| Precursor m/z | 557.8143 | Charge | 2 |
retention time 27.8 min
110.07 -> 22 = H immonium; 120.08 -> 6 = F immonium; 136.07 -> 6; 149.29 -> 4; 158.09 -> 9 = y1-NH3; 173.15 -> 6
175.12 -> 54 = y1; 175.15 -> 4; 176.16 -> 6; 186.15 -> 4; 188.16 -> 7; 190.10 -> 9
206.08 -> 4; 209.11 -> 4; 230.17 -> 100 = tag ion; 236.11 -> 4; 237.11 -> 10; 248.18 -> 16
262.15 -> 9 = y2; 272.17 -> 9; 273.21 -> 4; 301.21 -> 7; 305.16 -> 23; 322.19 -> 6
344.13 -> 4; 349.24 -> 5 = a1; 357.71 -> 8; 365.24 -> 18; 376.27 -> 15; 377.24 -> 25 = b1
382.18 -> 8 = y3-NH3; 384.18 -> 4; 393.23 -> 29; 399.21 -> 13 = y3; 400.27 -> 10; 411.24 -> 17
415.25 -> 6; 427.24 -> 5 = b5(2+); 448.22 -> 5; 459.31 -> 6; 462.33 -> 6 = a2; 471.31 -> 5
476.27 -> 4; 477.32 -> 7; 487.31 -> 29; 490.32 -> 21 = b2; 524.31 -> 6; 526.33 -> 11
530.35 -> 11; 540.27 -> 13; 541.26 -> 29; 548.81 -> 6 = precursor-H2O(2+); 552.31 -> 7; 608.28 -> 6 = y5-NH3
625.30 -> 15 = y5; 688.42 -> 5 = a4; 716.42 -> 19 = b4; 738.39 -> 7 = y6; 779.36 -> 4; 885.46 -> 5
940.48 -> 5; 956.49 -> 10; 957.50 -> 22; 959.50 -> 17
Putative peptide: [+229.1629]-FIPEHSR
Certainty: 95%
Alternatives: n/a
Modifications: a TMT 6/10/11-plex tag on the N-terminus | Chemical formula: C48[13C]4H80N13[15N]O13 | Mass error: +0.6 ppm | Explained intensity: 44% | Bonds covered: 5 of 6 | From protein: EEF1A lysine methyltransferase 1 (Eef1akmt1, Q9CY45) | Location: 188-194 | Precursor neutral mass: 1113.614 Da | Residues whose order the peaks leave open: P3-E4

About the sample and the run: Species in the dataset: Homo sapiens and Mus musculus. Recorded for this sample: method: TMT isobaric labelling, high pH reversed-phase fractionation, nanoLC-MS/MS DDA; fraction: fraction 11. The digestion used trypsin. Fragmentation mode: HCD.